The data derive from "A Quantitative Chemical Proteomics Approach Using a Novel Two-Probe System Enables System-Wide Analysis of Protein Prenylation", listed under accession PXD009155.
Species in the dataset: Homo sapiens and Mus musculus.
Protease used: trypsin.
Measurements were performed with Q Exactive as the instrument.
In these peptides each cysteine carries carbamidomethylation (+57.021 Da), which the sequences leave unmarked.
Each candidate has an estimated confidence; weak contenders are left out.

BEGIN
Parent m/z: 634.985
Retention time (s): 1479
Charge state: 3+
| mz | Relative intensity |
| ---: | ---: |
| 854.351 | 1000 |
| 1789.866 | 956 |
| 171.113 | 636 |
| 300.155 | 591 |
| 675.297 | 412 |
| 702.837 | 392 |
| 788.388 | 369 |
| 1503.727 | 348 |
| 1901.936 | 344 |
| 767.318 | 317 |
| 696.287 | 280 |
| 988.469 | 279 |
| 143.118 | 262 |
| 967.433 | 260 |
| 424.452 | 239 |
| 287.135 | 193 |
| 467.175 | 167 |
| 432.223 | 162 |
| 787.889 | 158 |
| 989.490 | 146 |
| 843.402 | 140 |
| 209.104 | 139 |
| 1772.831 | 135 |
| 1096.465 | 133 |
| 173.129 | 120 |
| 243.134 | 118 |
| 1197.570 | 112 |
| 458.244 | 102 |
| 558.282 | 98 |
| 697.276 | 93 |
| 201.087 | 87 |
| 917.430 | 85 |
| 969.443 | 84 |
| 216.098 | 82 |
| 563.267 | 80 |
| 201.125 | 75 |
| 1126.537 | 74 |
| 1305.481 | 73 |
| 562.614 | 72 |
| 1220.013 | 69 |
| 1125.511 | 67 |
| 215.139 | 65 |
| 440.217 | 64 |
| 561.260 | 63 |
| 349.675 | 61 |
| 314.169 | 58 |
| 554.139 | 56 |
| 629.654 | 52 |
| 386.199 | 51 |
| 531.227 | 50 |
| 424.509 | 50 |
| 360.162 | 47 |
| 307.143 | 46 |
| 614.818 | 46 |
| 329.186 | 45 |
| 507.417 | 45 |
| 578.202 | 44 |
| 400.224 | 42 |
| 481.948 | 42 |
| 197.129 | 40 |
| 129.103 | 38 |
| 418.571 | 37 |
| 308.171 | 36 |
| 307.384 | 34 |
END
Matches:
1. ISQAVHAAHAEINEAGRE	0.99
Mods: none | Formula: C79H127N27O28 | Explained intensity: 55% | Backbone bonds with an ion: 12 of 17 | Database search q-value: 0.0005 | Protein's organism: Gallus gallus | Measured neutral mass: 1901.933 Da | Order taken from the database: H6-A8, A15-E18
Fragment ions: y4 (432.223) | y5 (561.260) | y6 (675.297) | y7 (788.388) | y8 (917.430) | y9 (988.469) | y10 (1125.511) | y10(2+) (563.267) | y13(2+) (702.837) | y14 (1503.727) | y15(2+) (787.889) | y17 (1789.866) | b2 (201.125) | b3 (329.186) | b4 (400.224) | b9(2+) (458.244) | b11(2+) (558.282) | b12(2+) (614.818) | y2-17 (287.135) | y16-17(2+) (843.402) | y17-17 (1772.831) | a2 (173.129) | int AV-28 (143.118) | int AV (171.113) | int AE (201.087) | int HA (209.104) | int EI-28 (215.139) | int SQ (216.098) | int EI (243.134) | int AVH (308.171) | int AEI (314.169)